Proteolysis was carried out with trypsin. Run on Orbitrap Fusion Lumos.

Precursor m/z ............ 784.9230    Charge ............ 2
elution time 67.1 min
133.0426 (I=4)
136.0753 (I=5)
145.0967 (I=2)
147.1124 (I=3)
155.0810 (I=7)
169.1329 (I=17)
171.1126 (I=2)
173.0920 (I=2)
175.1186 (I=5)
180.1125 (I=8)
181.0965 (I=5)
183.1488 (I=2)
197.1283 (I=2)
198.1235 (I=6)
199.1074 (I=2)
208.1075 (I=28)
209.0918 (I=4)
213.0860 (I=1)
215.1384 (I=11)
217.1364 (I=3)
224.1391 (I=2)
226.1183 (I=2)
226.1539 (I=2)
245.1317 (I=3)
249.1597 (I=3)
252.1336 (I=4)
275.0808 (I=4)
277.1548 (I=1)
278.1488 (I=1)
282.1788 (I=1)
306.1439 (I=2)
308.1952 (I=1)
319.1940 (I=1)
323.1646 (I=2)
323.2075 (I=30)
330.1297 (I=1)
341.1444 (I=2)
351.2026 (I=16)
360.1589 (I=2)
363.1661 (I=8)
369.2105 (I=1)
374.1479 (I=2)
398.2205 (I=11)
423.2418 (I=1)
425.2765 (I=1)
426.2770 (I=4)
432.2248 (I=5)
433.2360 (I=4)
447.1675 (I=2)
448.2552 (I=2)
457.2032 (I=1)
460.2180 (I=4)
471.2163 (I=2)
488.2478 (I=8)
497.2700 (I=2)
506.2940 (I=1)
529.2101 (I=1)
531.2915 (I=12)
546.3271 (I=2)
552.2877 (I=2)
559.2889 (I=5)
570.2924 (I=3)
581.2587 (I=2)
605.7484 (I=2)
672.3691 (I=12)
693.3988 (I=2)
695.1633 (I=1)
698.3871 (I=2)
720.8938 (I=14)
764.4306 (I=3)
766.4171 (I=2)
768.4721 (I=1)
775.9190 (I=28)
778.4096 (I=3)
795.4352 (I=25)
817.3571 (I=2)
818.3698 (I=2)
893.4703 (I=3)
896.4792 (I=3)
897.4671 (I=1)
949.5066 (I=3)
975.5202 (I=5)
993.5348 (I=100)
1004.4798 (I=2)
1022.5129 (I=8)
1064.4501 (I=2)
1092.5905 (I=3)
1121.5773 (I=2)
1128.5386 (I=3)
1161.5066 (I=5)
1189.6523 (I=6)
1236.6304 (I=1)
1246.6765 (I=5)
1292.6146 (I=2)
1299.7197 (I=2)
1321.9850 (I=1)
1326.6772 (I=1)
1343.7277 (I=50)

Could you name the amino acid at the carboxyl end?
The residue is arginine (R).

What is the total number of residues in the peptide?
15 amino acid residues.

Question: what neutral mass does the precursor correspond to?
Taking the proton mass 1.00728 off the m/z and then multiplying by 2 gives 1567.831 Da.

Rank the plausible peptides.
1. QPPGPVPTPPLPSER, confident

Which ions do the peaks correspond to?
y1	175.1186
y4	488.2478
y6	698.3871
y7	795.4352
y7²⁺	398.2205
y8	896.4792
y9	993.5348
y9²⁺	497.2700
y11	1189.6523
y12	1246.6765
y13	1343.7277
y13²⁺	672.3691
y14²⁺	720.8938
b2	226.1183
y4-NH3	471.2163
y7-NH3	778.4096
y9-H2O	975.5202
b2-H2O	208.1075
b2-NH3	209.0918
b3-NH3	306.1439
b4-NH3	363.1661
b5-NH3	460.2180
b6-NH3	559.2889
a2	198.1235
parent-H2O²⁺	775.9190
internal PG	155.0810
internal PV-CO	169.1329
internal PT-CO	171.1126
internal PT-H2O	181.0965
internal PV	197.1283
internal PT	199.1074
internal PPG	252.1336
internal PPL	308.1952
internal PGPV	351.2026
internal PPGPV	448.2552
internal PTPPL	506.2940

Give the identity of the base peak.
m/z 993.5348 represents y9, namely the last 9 residues (PTPPLPSER), charge 1+.

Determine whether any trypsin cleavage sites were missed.
No, none.

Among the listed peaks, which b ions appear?
b2.